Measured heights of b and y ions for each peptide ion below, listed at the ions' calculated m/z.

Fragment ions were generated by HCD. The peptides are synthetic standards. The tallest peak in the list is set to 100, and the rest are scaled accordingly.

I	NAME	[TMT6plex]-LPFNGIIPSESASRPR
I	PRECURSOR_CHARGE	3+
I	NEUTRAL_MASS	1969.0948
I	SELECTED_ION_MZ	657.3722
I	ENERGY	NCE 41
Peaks
	175.119:13 [y1]
	272.172:12 [y2]
	337.191:8 [y6^2]
	343.254:71 [b1]
	428.273:1 [y3]
	440.307:4 [b2]
	445.228:3 [y8^2]
	493.754:34 [y9^2]
	515.305:3 [y4]
	550.296:5 [y10^2]
	586.342:4 [y5]
	587.375:28 [b3]
	635.349:1 [y12^2]
	692.371:2 [y13^2]
	701.418:16 [b4]
	758.440:100 [b5]
	765.905:2 [y14^2]
	802.417:4 [y7]
	814.431:10 [y15^2]
	871.524:28 [b6]
	889.449:9 [y8]
	898.499:1 [b15^2]
	984.608:6 [b7]
	986.501:42 [y9]
	1099.585:5 [y10]

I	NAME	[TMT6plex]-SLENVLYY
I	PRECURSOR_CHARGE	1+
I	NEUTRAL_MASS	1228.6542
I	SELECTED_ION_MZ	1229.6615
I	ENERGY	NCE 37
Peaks
	317.202:29 [b1]
	430.286:20 [b2]
	559.329:51 [b3]
	673.372:100 [b4]
	772.440:33 [b5]
	885.524:11 [b6]
	1048.588:1 [b7]

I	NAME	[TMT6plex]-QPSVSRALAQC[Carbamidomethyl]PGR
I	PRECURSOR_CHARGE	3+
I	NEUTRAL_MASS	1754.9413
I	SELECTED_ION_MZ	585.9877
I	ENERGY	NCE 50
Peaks
	175.119:88 [y1]
	232.140:5 [y2]
	329.193:35 [y3]
	358.229:100 [b1]
	442.761:13 [b6^2]
	455.282:5 [b2]
	478.280:6 [b7^2]
	489.224:13 [y4]
	534.822:8 [b8^2]
	542.314:29 [b3]
	570.340:15 [b9^2]
	617.282:11 [y5]
	634.370:3 [b10^2]
	641.382:18 [b4]
	688.320:26 [y6]
	728.414:8 [b5]
	801.404:16 [y7]
	872.441:21 [y8]
	884.515:3 [b6]
	955.552:3 [b7]

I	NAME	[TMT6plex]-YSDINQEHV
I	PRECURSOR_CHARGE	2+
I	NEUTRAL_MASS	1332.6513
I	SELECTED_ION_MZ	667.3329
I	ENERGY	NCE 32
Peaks
	255.145:100 [y2]
	384.188:13 [y3]
	393.234:8 [b1]
	480.266:3 [b2]
	512.246:4 [y4]
	595.292:66 [b3]
	608.793:74 [b8^2]
	626.289:5 [y5]
	708.377:28 [b4]
	739.373:9 [y6]
	822.419:28 [b5]
	854.400:1 [y7]
	941.432:3 [y8]
	950.478:30 [b6]
	1079.521:80 [b7]

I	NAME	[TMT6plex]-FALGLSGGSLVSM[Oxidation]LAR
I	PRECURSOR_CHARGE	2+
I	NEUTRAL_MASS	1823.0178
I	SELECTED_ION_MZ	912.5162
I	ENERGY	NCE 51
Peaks
	175.119:61 [y1]
	246.156:11 [y2]
	359.240:10 [y3]
	377.239:100 [b1]
	448.276:75 [b2]
	561.360:30 [b3]
	618.381:54 [b4]
	731.465:16 [b5]
	818.497:7 [b6]
	875.519:4 [b7]
	932.540:7 [b8]
	1019.572:8 [b9]

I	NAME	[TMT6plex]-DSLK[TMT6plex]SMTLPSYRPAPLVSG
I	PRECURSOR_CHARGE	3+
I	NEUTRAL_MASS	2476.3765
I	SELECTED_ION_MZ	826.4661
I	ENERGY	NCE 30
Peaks
	163.071:18 [y2]
	262.140:5 [y3]
	345.197:16 [b1]
	432.229:5 [b2]
	451.789:16 [b4^2]
	472.277:9 [y5]
	495.305:17 [b5^2]
	560.825:34 [b6^2]
	572.311:3 [y11^2]
	611.349:62 [b7^2]
	640.366:10 [y7]
	667.891:100 [b8^2]
	716.418:4 [b9^2]
	759.934:4 [b10^2]
	796.468:3 [y8]
	841.465:6 [b11^2]
	919.516:10 [b12^2]
	959.531:3 [y9]
	967.043:3 [y16^2]
	1003.561:6 [b14^2]
	1046.563:5 [y10]
	1067.101:12 [y18^2]
	1108.629:12 [b16^2]
	1143.616:64 [y11]
	1158.163:10 [b17^2]
	1256.700:7 [y12]
	1334.775:5 [b8]
	1357.747:9 [y13]
	1488.788:4 [y14]
	1575.820:3 [y15]

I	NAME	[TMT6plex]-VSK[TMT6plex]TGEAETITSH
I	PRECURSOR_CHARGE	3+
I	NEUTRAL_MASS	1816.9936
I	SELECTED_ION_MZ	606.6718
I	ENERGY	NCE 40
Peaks
	156.077:100 [y1]
	243.109:31 [y2]
	329.239:7 [b1]
	344.156:12 [y3]
	387.268:5 [b3^2]
	437.792:3 [b4^2]
	466.302:8 [b5^2]
	530.824:36 [b6^2]
	566.342:25 [b7^2]
	630.864:82 [b8^2]
	681.387:65 [b9^2]
	737.930:10 [b10^2]
	788.453:4 [b11^2]
	831.969:3 [b12^2]
	1060.640:3 [b6]
	1260.720:3 [b8]

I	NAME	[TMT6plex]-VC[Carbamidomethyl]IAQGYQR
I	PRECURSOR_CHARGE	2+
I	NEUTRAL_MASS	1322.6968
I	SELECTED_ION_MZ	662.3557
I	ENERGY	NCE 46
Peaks
	175.119:71 [y1]
	303.178:9 [y2]
	329.239:48 [b1]
	466.241:4 [y3]
	489.269:100 [b2]
	523.262:13 [y4]
	602.353:50 [b3]
	651.321:5 [y5]
	673.390:36 [b4]
	722.358:12 [y6]
	801.449:17 [b5]
	835.442:7 [y7]
	858.471:17 [b6]
	995.473:11 [y8]
	1021.534:1 [b7]

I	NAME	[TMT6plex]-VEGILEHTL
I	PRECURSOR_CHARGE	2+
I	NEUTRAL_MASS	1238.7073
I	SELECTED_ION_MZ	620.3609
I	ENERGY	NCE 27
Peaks
	233.150:8 [y2]
	329.239:2 [b1]
	370.208:19 [y3]
	458.281:2 [b2]
	499.251:4 [y4]
	504.290:83 [b7^2]
	515.303:1 [b3]
	554.814:100 [b8^2]
	612.335:3 [y5]
	628.387:9 [b4]
	741.471:10 [b5]
	870.513:34 [b6]
	1007.572:3 [b7]

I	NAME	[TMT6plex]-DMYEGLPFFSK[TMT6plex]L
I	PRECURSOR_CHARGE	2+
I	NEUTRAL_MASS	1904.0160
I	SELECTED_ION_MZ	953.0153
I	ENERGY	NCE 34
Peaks
	345.197:38 [b1]
	476.238:25 [b2]
	489.360:13 [y2]
	576.392:27 [y3]
	639.301:24 [b3]
	723.460:17 [y4]
	768.344:36 [b4]
	825.365:59 [b5]
	870.529:8 [y5]
	887.468:19 [b11^2]
	938.449:68 [b6]
	967.581:100 [y6]
	1080.666:5 [y7]
	1137.687:21 [y8]
	1182.570:7 [b8]
	1266.729:12 [y9]
	1329.639:6 [b9]
	1429.793:6 [y10]
	1560.833:5 [y11]

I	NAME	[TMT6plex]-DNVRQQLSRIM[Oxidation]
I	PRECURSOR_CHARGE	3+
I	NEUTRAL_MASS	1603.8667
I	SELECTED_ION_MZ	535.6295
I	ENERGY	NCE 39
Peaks
	166.053:45 [y1]
	279.137:8 [y2]
	345.197:69 [b1]
	357.708:39 [b4^2]
	421.738:16 [b5^2]
	459.240:100 [b2]
	485.767:55 [b6^2]
	522.270:16 [y4]
	542.309:43 [b7^2]
	558.308:43 [b3]
	585.825:47 [b8^2]
	630.846:6 [y10^2]
	635.354:12 [y5]
	714.410:8 [b4]
	720.418:6 [b10^2]
	763.413:6 [y6]
	891.472:4 [y7]

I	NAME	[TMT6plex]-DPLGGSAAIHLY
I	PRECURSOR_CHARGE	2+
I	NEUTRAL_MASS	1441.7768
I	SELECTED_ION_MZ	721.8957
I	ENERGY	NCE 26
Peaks
	295.165:3 [y2]
	345.197:11 [b1]
	432.224:22 [y3]
	545.308:3 [y4]
	555.334:2 [b3]
	574.817:100 [b10^2]
	612.355:1 [b4]
	616.345:1 [y5]
	631.359:58 [b11^2]
	669.377:1 [b5]
	756.409:2 [b6]
	827.446:5 [b7]
	898.483:29 [b8]
	1011.567:61 [b9]
	1098.594:7 [y11]
	1148.626:2 [b10]